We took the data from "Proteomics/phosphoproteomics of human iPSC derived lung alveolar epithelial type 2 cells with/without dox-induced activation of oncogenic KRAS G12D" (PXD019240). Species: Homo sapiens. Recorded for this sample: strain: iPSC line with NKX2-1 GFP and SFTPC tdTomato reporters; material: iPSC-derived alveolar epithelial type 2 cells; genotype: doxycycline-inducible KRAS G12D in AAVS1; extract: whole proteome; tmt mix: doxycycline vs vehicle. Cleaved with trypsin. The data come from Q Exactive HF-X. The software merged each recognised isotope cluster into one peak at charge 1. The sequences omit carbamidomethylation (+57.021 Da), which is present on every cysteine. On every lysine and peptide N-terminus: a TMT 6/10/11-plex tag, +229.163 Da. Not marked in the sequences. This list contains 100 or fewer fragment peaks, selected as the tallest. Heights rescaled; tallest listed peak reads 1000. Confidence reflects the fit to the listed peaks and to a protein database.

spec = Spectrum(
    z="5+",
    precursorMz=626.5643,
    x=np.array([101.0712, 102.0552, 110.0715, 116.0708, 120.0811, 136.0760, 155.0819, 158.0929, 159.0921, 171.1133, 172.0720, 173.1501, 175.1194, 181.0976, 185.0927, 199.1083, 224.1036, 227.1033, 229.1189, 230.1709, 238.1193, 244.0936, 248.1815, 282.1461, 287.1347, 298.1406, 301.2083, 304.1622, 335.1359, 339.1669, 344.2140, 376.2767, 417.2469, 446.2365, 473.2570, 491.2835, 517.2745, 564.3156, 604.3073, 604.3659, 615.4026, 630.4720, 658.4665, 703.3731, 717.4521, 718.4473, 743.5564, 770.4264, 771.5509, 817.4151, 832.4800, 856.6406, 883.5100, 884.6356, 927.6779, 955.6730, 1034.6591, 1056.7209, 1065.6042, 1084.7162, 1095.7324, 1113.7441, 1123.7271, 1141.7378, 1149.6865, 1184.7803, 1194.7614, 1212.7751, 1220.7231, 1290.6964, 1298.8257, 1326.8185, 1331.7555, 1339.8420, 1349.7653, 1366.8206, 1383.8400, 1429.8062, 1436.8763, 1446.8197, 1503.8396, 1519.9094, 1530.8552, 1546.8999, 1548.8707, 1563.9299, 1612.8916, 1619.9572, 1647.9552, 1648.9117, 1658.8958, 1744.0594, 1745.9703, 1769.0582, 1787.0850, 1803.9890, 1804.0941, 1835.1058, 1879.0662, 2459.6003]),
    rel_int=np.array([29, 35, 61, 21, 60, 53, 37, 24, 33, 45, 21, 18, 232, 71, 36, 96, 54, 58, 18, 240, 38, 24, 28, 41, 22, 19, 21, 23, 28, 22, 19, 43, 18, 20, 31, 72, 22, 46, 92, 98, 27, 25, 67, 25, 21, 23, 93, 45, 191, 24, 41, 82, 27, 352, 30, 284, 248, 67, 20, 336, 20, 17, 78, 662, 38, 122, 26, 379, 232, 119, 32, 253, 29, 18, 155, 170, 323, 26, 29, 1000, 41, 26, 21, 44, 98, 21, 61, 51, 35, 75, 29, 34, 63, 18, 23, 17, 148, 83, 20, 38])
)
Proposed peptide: AKIIAEGANGPTTPEADKIFLER
Assignment confidence: very strong, 99%
Lower-ranked matches: -
Modifications: only the fixed ones
Chemical formula: C132[13C]12H237N32[15N]3O41
Error: +0.0 ppm
Share of listed intensity explained: 76%
Backbone bonds with an ion: 20 of 22
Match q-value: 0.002
Precursor neutral mass: 3127.785 Da
Ions assigned:
immonium E: 102.06
immonium F: 120.08
int. GP: 155.08
y1-NH3: 158.09
int. PT-CO: 171.11
int. NG: 172.07
y1: 175.12
int. PT-H2O: 181.10
int. PT: 199.11
int. PE: 227.10
tag ion: 230.17
y2-NH3: 287.13
int. PEA: 298.14
b1: 301.21
y2: 304.16
y3: 417.25
y4: 564.32
a2: 630.47
b2: 658.47
a3: 743.56
int. PEADK: 770.43
b3: 771.55
a4: 856.64
int. PEADKI: 883.51
b4: 884.64
a5: 927.68
b5: 955.67
y6: 1034.66
a6: 1056.72
b6: 1084.72
a7: 1113.74
b7-H2O: 1123.73
b7: 1141.74
y7: 1149.69
a8: 1184.78
b8-H2O: 1194.76
b8: 1212.78
y8: 1220.72
a9: 1298.83
b9: 1326.82
y9-H2O: 1331.76
y9: 1349.77
b10-NH3: 1366.82
b10: 1383.84
y10: 1446.82
b12-H2O: 1563.93
y12: 1648.91
y13: 1745.97